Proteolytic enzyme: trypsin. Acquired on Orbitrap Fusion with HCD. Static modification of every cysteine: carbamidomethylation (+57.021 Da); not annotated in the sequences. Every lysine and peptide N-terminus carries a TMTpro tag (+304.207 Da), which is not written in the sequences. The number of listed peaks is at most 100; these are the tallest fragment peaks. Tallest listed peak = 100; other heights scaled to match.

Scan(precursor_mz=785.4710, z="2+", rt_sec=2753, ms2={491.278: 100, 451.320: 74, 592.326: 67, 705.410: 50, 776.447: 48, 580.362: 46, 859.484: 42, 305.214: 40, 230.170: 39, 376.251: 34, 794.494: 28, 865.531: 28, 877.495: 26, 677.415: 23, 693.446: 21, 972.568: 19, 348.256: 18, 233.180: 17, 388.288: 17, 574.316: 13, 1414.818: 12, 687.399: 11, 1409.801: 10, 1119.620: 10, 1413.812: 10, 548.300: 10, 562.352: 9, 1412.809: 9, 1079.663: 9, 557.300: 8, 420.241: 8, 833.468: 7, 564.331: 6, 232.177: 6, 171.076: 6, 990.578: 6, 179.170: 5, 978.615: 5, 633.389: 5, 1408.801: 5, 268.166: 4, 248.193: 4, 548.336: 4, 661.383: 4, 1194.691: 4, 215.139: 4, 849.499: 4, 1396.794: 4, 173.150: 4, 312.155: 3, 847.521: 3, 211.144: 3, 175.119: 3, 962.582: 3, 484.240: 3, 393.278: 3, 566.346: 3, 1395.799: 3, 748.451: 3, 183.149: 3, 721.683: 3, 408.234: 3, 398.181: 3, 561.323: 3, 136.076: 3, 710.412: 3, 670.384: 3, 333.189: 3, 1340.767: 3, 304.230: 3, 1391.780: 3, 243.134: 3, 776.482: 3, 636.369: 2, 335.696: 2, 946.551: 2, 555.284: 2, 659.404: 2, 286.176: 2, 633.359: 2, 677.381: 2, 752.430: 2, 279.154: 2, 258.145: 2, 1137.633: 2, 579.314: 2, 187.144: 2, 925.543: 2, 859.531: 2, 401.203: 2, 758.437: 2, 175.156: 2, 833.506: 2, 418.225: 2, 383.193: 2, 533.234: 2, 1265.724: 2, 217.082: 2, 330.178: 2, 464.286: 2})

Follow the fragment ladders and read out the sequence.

Precursor m/z = 785.4710, charge = 2+, neutral mass = 1568.927 Da.

y ions in order from the C-terminus, measured from water plus a proton (19.018):
y1 451.320: +432.302 = K(+304.21)
y2 580.362: +129.042 = E
y3 693.446: +113.084 = L/I
y4 794.494: +101.048 = T
y5 865.531: +71.037 = A
y6 978.615: +113.084 = L/I
y7 1079.663: +101.048 = T
y8 1194.691: +115.028 = D
Step from the last y ion to MH+: 375.24 = A with the terminal +304.21

Reading from the N-terminal end, the b series starts at a proton (1.007):
b1 376.251: +375.244 = A with the terminal +304.21
b2 491.278: +115.027 = D
b3 592.326: +101.048 = T
b4 705.410: +113.084 = L/I
b5 776.447: +71.037 = A
b6 877.495: +101.048 = T
b7 990.578: +113.083 = L/I
b8 1119.620: +129.042 = E
The gap from the last b ion to the whole peptide (MH+, less water) is 432.30, which corresponds to K(+304.21)

Record: peptide ADTIATIEK, matched; mass 1568.927 Da, calculated. The masses do not tell L from I, so that choice is not read from the ladders.

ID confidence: 99%
Labelled peaks:
mz,ion
187.144,int(TI-CO)
215.139,int(TI)
217.082,int(DT)
243.134,int(IE)
268.166,int(TIA-H2O)
286.176,int(TIA)
305.214,intact tag
348.256,a1
376.251,b1
401.203,int(DTIA)
451.320,y1
491.278,b2
562.352,y2-H2O
564.331,a3
574.316,b3-H2O
580.362,y2
592.326,b3
677.415,a4
687.399,b4-H2O
693.446,y3
705.410,b4
748.451,a5
758.437,b5-H2O
776.447,b5
776.482,y4-H2O
794.494,y4
847.521,y5-H2O
849.499,a6
859.484,b6-H2O
865.531,y5
877.495,b6
962.582,a7
972.568,b7-H2O
978.615,y6
990.578,b7
1079.663,y7
1119.620,b8
1194.691,y8